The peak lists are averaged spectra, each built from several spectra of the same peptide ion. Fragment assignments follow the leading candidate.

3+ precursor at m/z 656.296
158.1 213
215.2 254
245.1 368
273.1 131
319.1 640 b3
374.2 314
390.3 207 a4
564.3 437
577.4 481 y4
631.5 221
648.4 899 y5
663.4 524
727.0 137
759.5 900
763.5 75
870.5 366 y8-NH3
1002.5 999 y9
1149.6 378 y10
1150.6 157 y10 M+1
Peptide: GTC[Carbamidomethyl]VVGDEFDPAAAC[Carbamidomethyl]NRK
Estimated confidence: 90%
Next best: none found
Formula: C80H127N25O29S2
Calculated mass: 1965.8673 Da
Bond coverage: 5 of 17

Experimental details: The sample derives from Zea mays. Fragmentation was carried out by HCD. Fragment m/z values are accurate only to about 0.5.